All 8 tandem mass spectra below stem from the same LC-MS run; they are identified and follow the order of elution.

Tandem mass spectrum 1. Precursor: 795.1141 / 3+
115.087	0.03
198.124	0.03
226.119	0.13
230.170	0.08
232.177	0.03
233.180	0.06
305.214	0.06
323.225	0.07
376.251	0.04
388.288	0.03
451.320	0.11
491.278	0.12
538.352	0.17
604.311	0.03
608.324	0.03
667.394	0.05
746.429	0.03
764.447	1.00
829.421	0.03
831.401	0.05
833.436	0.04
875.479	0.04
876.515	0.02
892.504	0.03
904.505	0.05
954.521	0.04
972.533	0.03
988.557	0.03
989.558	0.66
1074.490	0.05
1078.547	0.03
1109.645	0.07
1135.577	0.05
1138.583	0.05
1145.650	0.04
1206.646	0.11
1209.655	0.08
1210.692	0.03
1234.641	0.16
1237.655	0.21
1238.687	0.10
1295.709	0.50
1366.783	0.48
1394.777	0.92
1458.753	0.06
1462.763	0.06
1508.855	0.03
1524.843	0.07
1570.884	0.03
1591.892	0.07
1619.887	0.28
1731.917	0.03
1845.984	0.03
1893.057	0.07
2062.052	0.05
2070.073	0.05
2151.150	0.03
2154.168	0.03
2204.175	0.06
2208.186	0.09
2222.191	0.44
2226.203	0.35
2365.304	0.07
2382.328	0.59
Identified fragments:
  451.320 y(1) +K[TMTpro]
  538.352 y(2) +S
  667.394 y(3) +E
  764.447 y(4) +P
  892.504 y(5) +Q
  989.558 y(6) +P
  1145.650 y(8) +GV
  1893.057 y(12)
  376.251 b(1) +[TMTpro]-A
  491.278 b(2) +D
  1109.645 b(5) +GK[TMTpro]E
  1238.687 b(6) +E
  1295.709 b(7) +G
  1394.777 b(8) +V
  1619.887 b(10) +PQ
  1845.984 b(12) +PE
  875.479 y(5)-17
  972.533 y(6)-17
  1210.692 a(6)
  1366.783 a(8)
  1591.892 a(10)
  198.124 PQ-28 internal
  226.119 PQ internal
  305.214 whole tag
Best candidate: [TMTpro]-ADGK[TMTpro]EEGVPQPESK[TMTpro]
Est. probability: 99%
Modifications: a TMTpro tag on the N-terminus, a TMTpro tag on K4 and a TMTpro tag on K14; Precursor error: -0.3 ppm; Order not fixed by the main ion series: G3-E5

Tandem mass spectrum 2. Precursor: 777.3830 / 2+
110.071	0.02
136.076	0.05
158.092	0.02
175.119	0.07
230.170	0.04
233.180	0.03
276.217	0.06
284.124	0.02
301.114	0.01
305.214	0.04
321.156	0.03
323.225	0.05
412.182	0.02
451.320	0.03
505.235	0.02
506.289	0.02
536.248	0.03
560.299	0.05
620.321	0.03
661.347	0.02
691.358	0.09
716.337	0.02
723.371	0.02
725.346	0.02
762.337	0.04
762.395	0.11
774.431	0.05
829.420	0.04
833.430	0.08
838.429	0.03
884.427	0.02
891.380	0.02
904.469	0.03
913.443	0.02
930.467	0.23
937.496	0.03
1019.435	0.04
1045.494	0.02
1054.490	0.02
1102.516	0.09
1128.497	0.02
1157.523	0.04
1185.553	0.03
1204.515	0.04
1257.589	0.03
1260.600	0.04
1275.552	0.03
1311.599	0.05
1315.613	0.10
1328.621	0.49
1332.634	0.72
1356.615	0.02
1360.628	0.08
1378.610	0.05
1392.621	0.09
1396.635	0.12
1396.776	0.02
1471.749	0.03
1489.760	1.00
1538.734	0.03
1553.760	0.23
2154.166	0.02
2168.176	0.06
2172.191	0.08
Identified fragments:
  175.119 y(1) +R
  716.337 y(5)
  829.420 y(6) +L
  930.467 y(7) +T
  1045.494 y(8) +D
  1102.516 y(9) +G
  725.346 b(4)
  838.429 b(5) +L
  158.092 y(1)-17
  321.156 y(2)-17
  536.248 y(4)-17
  913.443 y(7)-17
  560.299 b(3)-64
  661.347 b(4)-64
  774.431 b(5)-64
  937.496 b(6)-64
  1553.760 precursor
  136.076 immonium Y
  305.214 whole tag
Best candidate: [TMTpro]-M[Oxidation]GDTLYSQYR
Est. probability: 90%
Modifications: a TMTpro tag on the N-terminus and oxidation on M1; Precursor error: -0.1 ppm; Protein: Embigin (Emb, O88775); Position in protein: 121-130; Order not fixed by the main ion series: Y6-Y9

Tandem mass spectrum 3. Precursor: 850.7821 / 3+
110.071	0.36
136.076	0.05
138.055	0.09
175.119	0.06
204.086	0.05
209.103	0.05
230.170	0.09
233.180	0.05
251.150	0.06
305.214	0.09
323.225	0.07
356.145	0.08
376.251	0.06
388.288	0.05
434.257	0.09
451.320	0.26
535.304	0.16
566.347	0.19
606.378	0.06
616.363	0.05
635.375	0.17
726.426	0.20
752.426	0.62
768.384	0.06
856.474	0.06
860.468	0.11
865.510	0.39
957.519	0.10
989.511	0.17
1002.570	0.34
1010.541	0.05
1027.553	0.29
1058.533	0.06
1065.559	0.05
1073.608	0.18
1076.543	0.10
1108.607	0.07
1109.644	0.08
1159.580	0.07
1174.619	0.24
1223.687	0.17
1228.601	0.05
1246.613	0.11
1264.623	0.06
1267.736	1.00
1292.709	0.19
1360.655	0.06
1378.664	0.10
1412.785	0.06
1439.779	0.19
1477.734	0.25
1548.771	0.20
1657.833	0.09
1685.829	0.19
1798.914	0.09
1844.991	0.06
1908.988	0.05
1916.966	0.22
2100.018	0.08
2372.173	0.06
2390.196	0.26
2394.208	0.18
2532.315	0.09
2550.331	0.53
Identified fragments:
  451.320 y(1) +K[TMTpro]
  566.347 y(2) +D
  752.426 y(3) +W
  865.510 y(4) +L
  1002.570 y(5) +H
  1073.608 y(6) +A
  1916.966 y(14)
  434.257 b(1) +[TMTpro]-E
  535.304 b(2) +T
  860.468 b(5) +VPE
  989.511 b(6) +E
  1076.543 b(7) +S
  1264.623 b(9) +TS
  1378.664 b(10) +N
  1477.734 b(11) +V
  1548.771 b(12) +A
  1685.829 b(13) +H
  1798.914 b(14) +L
  2100.018 b(16) +WD
  616.363 b(3)-18
  1058.533 b(7)-18
  1159.580 b(8)-18
  1246.613 b(9)-18
  1360.655 b(10)-18
  606.378 a(3)
  1657.833 a(13)
  2550.331 precursor
  209.103 AH internal
  251.150 HL internal
  356.145 PEE internal
  110.071 immonium H
  305.214 whole tag
Best candidate: [TMTpro]-ETVPEESTSNVAHLWDK[TMTpro]
Est. probability: 99%
Modifications: a TMTpro tag on the N-terminus and a TMTpro tag on K17; Precursor error: -0.6 ppm; Order not fixed by the main ion series: P4-E5, T8-S9

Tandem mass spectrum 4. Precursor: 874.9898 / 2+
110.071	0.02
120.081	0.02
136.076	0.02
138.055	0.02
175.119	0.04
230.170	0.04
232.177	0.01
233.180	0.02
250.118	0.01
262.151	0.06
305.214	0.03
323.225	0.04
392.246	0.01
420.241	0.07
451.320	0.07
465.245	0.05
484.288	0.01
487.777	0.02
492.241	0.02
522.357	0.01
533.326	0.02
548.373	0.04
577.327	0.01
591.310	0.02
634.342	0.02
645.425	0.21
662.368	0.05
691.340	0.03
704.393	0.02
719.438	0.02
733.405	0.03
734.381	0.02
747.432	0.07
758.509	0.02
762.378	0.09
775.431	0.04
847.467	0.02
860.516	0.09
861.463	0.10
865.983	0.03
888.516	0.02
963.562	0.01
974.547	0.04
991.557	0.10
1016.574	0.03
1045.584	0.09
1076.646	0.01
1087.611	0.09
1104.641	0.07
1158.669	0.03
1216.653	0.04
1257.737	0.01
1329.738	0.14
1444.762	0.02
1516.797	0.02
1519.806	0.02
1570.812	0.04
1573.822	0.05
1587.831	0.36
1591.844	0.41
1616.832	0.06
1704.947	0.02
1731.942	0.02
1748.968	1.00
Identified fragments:
  175.119 y(1) +R
  262.151 y(2) +S
  492.241 y(4) +TE
  591.310 y(5) +V
  704.393 y(6) +I
  775.431 y(7) +A
  888.516 y(8) +I
  1016.574 y(9) +Q
  1087.611 y(10) +A
  1216.653 y(11) +E
  1329.738 y(12) +L
  420.241 b(1) +[TMTpro]-D
  533.326 b(2) +L
  662.368 b(3) +E
  733.405 b(4) +A
  861.463 b(5) +Q
  974.547 b(6) +I
  1045.584 b(7) +A
  1158.669 b(8) +I
  1257.737 b(9) +V
  392.246 a(1)
  865.983 precursor-18^2
  1748.968 precursor
  305.214 whole tag
Best candidate: [TMTpro]-DLEAQIAIVTESR
Est. probability: 99%
Modifications: a TMTpro tag on the N-terminus; Precursor error: +0.6 ppm; Protein: CDP-diacylglycerol--glycerol-3-phosphate 3-phosphatidyltransferase (Pgs1, A6HL41); Position in protein: 494-506; Order not fixed by the main ion series: T10-E11

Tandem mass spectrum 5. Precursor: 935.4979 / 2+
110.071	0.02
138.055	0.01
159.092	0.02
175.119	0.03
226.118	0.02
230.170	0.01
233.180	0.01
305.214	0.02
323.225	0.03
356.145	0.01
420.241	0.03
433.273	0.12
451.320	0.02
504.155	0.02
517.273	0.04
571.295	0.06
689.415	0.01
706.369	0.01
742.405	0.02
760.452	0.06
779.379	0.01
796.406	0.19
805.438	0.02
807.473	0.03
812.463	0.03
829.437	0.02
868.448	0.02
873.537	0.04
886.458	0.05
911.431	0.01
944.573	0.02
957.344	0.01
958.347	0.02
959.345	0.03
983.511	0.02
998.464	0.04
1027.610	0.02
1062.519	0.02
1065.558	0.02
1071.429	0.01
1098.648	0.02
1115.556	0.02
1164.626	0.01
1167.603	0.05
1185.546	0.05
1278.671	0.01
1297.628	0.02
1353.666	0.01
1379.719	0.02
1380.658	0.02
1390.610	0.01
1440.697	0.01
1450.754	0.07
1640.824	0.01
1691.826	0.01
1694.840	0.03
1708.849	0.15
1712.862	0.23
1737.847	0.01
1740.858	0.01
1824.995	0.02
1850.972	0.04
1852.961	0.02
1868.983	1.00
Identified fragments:
  175.119 y(1) +R
  807.473 y(7)
  1065.558 y(9) +EE
  1164.626 y(10) +V
  1278.671 y(11) +N
  1379.719 y(12) +T
  1450.754 y(13) +A
  420.241 b(1) +[TMTpro]-D
  706.369 b(4) +ATN
  805.438 b(5) +V
  1297.628 b(9)
  1380.658 b(10)-18
  305.214 whole tag
Best candidate: [TMTpro]-DATNVEESFTILAR
Est. probability: 90%
Modifications: a TMTpro tag on the N-terminus; Precursor error: +0.4 ppm; Protein: small monomeric GTPase (Rab39a, D3ZZP2); Position in protein: 160-173; Order not fixed by the main ion series: S8-F9, T10-A13

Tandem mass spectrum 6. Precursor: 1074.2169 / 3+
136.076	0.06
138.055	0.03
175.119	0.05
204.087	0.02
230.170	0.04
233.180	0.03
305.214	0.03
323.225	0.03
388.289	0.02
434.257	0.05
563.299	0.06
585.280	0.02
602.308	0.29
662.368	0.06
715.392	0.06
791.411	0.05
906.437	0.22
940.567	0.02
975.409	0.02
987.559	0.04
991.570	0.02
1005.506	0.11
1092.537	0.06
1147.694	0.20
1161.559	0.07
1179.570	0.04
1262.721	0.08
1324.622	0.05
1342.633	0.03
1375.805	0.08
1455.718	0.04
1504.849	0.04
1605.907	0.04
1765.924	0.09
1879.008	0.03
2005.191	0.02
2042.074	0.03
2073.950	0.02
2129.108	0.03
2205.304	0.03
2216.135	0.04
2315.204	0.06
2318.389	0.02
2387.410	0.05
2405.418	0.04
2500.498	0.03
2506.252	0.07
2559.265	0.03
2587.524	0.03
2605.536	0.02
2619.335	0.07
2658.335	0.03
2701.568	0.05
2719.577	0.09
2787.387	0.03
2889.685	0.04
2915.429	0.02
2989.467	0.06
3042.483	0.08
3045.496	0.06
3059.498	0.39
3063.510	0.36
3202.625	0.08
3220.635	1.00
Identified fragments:
  175.119 y(1) +R
  602.308 y(5)
  715.392 y(6) +I
  1147.694 y(7) +K[TMTpro]
  1262.721 y(8) +D
  1375.805 y(9) +L
  1504.849 y(10) +E
  1605.907 y(11) +T
  1765.924 y(12) +C[Carbamidomethyl]
  1879.008 y(13) +L
  2042.074 y(14) +Y
  2129.108 y(15) +S
  2216.135 y(16) +S
  2315.204 y(17) +V
  2559.265 y(19) +ED
  2658.335 y(20) +V
  2787.387 y(21) +E
  434.257 b(1) +[TMTpro]-E
  563.299 b(2) +E
  662.368 b(3) +V
  791.411 b(4) +E
  906.437 b(5) +D
  1005.506 b(6) +V
  1092.537 b(7) +S
  1179.570 b(8) +S
  1342.633 b(9) +Y
  1455.718 b(10) +L
  2073.950 b(15)
  2506.252 b(16) +K[TMTpro]
  2619.335 b(17) +I
  585.280 y(5)-17
  1161.559 b(8)-18
  1324.622 b(9)-18
  3220.635 precursor
  136.076 immonium Y
  305.214 whole tag
Best candidate: [TMTpro]-EEVEDVSSYLC[Carbamidomethyl]TELDK[TMTpro]IPMAQR
Est. probability: 99%
Modifications: a TMTpro tag on the N-terminus, carbamidomethylation on C11 and a TMTpro tag on K16; Precursor error: +0.0 ppm; Protein: C-Jun-amino-terminal kinase-interacting protein 3 (Mapk8ip3, A6HCY7); Position in protein: 500-521; Order not fixed by the main ion series: P18-Q21

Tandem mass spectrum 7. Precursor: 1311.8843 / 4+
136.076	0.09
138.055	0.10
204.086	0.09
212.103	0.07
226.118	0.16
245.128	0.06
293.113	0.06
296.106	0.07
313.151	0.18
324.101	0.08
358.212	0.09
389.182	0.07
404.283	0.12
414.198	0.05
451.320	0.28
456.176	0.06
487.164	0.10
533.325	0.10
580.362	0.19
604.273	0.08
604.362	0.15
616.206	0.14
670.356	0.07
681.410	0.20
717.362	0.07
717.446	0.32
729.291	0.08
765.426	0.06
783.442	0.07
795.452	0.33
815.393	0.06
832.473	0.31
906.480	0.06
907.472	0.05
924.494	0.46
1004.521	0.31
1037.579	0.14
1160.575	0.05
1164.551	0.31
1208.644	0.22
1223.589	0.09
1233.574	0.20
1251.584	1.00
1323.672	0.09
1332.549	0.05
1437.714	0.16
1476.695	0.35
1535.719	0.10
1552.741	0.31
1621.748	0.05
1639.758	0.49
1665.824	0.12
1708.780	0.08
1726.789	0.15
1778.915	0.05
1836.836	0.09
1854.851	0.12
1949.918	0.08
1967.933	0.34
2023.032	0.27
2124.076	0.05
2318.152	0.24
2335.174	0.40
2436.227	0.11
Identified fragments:
  451.320 y(1) +K[TMTpro]
  580.362 y(2) +E
  681.410 y(3) +T
  795.452 y(4) +N
  924.494 y(5) +E
  1037.579 y(6) +I
  1208.644 y(8) +GN
  1323.672 y(9) +D
  1437.714 y(10) +N
  1552.741 y(11) +D
  1665.824 y(12) +I
  1778.915 y(13) +L
  2023.032 y(15) +PF
  2124.076 y(16) +T
  2335.174 y(18) +PN
  2436.227 y(19) +T
  404.283 b(1) +[TMTpro]-V
  533.325 b(2) +E
  604.362 b(3) +A
  717.446 b(4) +I
  832.473 b(5) +D
  1004.521 b(7) +GD
  1164.551 b(8) +C[Carbamidomethyl]
  1251.584 b(9) +S
  1476.695 b(11) +PQ
  1639.758 b(12) +Y
  1726.789 b(13) +S
  1854.851 b(14) +Q
  1967.933 b(15) +I
  906.480 y(5)-18
  907.472 y(5)-17
  1535.719 y(11)-17
  2318.152 y(18)-17
  1233.574 b(9)-18
  1621.748 b(12)-18
  1708.780 b(13)-18
  1836.836 b(14)-18
  1949.918 b(15)-18
  1223.589 a(9)
  212.103 PN internal
  226.118 PQ internal
  245.128 PF internal
  293.113 YE internal
  296.106 C[Carbamidomethyl]Y-28 internal
  313.151 SPQ internal
  324.101 C[Carbamidomethyl]Y internal
  358.212 PFL internal
  389.182 PQY internal
  414.198 TPNT internal
  456.176 YYE internal
  487.164 C[Carbamidomethyl]YY internal
  604.273 PQYSQ internal
  616.206 C[Carbamidomethyl]YYE internal
  670.356 PNTPFL internal
  717.362 PQYSQI internal
  136.076 immonium Y
Best candidate: [TMTpro]-VEAIDGDC[Carbamidomethyl]SPQYSQIC[Carbamidomethyl]YYEILTPNTPFLIDNDGNIENTEK[TMTpro]
Est. probability: 99%
Modifications: a TMTpro tag on the N-terminus, carbamidomethylation on C8, carbamidomethylation on C16 and a TMTpro tag on K40; Precursor error: -0.1 ppm; Protein: Calsyntenin-3 (Clstn3, Q8R553); Position in protein: 166-205; Order not fixed by the main ion series: G6-D7, P10-Q11, C16-L21, P23-N24, P26-F27, G33-N34

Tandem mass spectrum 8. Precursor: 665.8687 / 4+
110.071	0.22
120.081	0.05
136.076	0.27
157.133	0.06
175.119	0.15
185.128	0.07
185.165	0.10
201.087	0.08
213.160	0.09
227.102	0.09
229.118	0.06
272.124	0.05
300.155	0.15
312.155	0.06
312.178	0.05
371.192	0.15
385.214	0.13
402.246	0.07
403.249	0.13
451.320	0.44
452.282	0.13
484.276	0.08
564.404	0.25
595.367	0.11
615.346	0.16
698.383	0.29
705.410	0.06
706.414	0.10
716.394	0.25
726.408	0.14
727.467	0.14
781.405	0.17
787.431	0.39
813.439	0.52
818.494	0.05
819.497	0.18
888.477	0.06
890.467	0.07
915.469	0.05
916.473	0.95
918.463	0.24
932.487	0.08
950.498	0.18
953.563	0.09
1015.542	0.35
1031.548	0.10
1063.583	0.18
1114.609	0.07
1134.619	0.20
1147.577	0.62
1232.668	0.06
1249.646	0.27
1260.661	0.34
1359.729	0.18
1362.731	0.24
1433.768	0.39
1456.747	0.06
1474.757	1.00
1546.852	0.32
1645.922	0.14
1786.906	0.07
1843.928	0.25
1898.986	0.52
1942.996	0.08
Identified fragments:
  175.119 y(1) +R
  312.178 y(2) +H
  595.367 y(5) +GLI
  726.408 y(6) +M
  813.439 y(7) +S
  950.498 y(8) +H
  1063.583 y(9) +I
  1134.619 y(10) +A
  1249.646 y(11) +D
  1362.731 y(12) +L
  1433.768 y(13) +A
  1546.852 y(14) +L
  1645.922 y(15) +V
  452.282 b(1) +[TMTpro]-F
  615.346 b(2) +Y
  716.394 b(3) +T
  787.431 b(4) +A
  916.473 b(5) +E
  1015.542 b(6) +V
  1114.609 b(7) +V
  932.487 y(8)-18
  698.383 b(3)-18
  888.477 a(5)
  157.133 LA-28 internal
  185.128 LA internal
  185.165 VL-28 internal
  201.087 AE internal
  213.160 VL internal
  229.118 EV internal
  300.155 AEV internal
  371.192 ALDA internal
  110.071 immonium H
  120.081 immonium F
  136.076 immonium Y
Best candidate: [TMTpro]-FYTAEVVLALDAIHSMGLIHR
Est. probability: 99%
Modifications: a TMTpro tag on the N-terminus; Precursor error: -0.9 ppm; Protein: Rho-associated protein kinase 2 (Rock2, Q62868); Position in protein: 193-213; Order not fixed by the main ion series: G17-I19

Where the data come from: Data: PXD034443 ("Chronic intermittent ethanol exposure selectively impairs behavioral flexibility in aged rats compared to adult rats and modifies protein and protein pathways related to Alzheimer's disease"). The biological material was derived from Rattus norvegicus. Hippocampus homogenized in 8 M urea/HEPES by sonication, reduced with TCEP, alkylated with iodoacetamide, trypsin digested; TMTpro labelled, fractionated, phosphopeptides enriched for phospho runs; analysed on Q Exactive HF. Sample details: material: hippocampus; time: aged (70 weeks old at start); tmt mix: ethanol gavage and water gavage rats; fraction: 19. Enzymatic digestion was performed using trypsin. Spectra from Q Exactive HF.